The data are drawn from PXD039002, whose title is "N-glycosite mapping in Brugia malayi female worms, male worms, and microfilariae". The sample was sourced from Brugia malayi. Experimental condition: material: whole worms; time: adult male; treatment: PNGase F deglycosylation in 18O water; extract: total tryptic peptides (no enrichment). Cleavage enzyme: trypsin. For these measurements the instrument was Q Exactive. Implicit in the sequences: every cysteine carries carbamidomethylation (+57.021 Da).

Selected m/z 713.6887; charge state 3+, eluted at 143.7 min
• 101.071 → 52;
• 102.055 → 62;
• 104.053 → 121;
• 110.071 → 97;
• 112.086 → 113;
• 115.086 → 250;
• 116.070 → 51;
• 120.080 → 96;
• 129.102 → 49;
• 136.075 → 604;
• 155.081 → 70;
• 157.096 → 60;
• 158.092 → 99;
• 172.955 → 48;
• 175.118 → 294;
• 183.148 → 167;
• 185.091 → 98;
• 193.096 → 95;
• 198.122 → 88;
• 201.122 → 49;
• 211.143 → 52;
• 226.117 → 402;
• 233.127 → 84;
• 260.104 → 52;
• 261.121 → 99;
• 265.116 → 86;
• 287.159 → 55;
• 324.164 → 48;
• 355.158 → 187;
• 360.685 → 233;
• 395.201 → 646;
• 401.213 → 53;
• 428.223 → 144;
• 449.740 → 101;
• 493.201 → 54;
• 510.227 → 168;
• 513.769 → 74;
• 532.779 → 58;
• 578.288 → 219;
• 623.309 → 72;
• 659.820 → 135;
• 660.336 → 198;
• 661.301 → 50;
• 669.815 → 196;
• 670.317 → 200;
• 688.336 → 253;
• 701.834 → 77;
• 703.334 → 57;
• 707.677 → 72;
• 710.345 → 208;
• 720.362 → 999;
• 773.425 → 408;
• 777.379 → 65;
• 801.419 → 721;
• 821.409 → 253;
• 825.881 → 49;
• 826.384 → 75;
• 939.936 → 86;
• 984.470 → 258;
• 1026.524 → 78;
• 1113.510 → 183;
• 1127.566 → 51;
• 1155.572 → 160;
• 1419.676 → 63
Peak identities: 175.118: y1 +R | 395.201: y3 +GY | 510.227: y4 +N[Deamidated] | 623.309: y5 +I | 720.362: y6 +P | 360.685: y6^2 | 821.409: y7 +T | 984.470: y8 +Y | 1113.510: y9 +E | 669.815: y11^2 +PQ | 185.091: b2 +SP | 428.223: b4 +SR | 688.336: b6 +PY | 801.419: b7 +L | 401.213: b7^2 | 449.740: b8^2 +P | 1026.524: b9 +Q | 513.769: b9^2 | 1155.572: b10 +E | 578.288: b10^2 | 659.820: b11^2 +Y | 1419.676: b12 +T | 710.345: b12^2 | 158.092: y1-NH3 | 493.201: y4-NH3 | 703.334: y6-NH3 | 661.301: y11-NH3^2 | 701.834: b12-NH3^2 | 157.096: a2 | 773.425: a7 | 707.677: p-H2O^3 | 183.148: internal LP-CO | 198.122: internal PQ-CO | 211.143: internal LP | 226.117: internal PQ | 233.127: internal PY-CO | 261.121: internal PY | 265.116: internal YT | 355.158: internal PQE | 101.071: imm. Q | 102.055: imm. E | 112.086: imm. R-NH3 | 136.075: imm. Y | 670.317: y11^2 M+1
Putative peptide: SPSRPYLPQEYTPIN[Deamidated]GYR
Confidence: secure, 99%
Could also be: nothing close
Error: +0.5 ppm; Bond coverage: 13 of 17; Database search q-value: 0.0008